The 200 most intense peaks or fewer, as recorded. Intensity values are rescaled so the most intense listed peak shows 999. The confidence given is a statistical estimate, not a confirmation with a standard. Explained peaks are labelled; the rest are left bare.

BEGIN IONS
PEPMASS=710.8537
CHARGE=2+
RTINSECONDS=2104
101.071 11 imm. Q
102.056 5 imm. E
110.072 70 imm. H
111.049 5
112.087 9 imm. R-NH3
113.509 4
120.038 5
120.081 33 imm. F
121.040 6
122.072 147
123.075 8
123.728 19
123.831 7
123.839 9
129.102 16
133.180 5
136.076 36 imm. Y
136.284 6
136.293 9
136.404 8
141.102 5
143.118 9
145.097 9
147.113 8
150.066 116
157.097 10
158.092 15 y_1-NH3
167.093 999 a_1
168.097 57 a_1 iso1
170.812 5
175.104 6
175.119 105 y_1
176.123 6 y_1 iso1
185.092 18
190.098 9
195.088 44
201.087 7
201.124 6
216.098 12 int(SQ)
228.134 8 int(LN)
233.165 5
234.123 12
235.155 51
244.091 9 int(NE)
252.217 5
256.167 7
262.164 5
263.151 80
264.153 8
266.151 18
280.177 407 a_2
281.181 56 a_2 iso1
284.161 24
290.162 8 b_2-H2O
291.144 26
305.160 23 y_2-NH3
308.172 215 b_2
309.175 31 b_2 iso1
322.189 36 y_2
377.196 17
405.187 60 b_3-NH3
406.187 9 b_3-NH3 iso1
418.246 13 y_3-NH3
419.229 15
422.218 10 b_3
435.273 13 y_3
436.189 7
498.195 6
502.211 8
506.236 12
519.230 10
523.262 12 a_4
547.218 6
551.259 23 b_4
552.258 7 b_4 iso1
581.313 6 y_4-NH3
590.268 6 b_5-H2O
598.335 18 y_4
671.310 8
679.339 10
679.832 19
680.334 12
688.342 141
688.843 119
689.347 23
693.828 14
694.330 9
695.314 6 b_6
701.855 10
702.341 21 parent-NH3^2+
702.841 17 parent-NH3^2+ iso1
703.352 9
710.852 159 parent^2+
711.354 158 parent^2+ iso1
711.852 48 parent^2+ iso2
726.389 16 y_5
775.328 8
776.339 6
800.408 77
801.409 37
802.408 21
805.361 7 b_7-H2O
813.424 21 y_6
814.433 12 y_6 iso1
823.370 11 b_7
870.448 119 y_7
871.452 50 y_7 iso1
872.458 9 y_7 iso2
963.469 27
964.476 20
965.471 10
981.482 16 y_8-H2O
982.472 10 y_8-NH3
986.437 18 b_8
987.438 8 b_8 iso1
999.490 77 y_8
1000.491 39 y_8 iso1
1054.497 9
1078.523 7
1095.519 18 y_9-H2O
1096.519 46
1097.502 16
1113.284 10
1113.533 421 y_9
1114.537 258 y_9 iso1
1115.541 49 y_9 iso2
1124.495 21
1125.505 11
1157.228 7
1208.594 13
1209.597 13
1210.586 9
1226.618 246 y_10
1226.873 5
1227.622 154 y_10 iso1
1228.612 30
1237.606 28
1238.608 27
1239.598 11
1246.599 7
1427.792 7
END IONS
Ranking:
1. H(cam)LNEGSQYLFR (65%)
2. (cam)-HLNEGSQYLFR (25%)
Measured neutral mass: 1419.693 Da

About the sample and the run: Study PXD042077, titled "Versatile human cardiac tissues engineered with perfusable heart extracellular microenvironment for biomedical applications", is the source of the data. The sample was prepared from Sus scrofa domesticus. Recorded for this sample: material: decellularized heart extracellular matrix hydrogel. Enzyme: trypsin. Note that the data were acquired on Q Exactive HF with HCD fragmentation.